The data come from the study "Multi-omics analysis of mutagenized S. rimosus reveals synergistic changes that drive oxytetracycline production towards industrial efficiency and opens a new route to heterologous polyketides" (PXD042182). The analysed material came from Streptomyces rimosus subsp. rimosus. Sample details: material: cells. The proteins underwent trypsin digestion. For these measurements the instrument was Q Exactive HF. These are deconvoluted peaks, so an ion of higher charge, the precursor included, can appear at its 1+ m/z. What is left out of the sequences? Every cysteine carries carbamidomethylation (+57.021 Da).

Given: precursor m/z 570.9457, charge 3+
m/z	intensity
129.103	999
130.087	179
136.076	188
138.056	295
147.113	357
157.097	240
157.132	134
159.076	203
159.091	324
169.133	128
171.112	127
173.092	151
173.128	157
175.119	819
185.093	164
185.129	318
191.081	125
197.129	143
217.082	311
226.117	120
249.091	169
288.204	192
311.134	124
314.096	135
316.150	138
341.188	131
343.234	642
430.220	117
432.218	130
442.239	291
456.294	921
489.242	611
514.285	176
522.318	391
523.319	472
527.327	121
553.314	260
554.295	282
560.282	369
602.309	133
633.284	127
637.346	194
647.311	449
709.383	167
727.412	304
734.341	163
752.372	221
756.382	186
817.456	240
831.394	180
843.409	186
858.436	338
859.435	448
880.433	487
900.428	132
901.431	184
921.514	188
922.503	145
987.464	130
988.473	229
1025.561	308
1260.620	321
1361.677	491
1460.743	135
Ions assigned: 147.113 -> y1; 432.218 -> y6; 489.242 -> y7; 560.282 -> y8; 647.311 -> y9; 734.341 -> y10; 831.394 -> y11; 157.097 -> b2; 637.346 -> b6; 752.372 -> b7; 880.433 -> b8; 130.087 -> y1-NH3; 129.103 -> a2
Sequence: GVIVHMDQPSSAGGGGGGK
Est. probability: 99%
Could also be: n/a
Theoretical neutral mass: 1709.8155 Da
Error: -0.1 ppm
Matched intensity: 27%
From protein: Ribonuclease E (rne, A0ABY3Z6B9)
Location: 1008-1026
Species: Streptomyces rimosus
Measured neutral mass: 1709.815 Da
Order taken from the database: G1-V2, I3-M6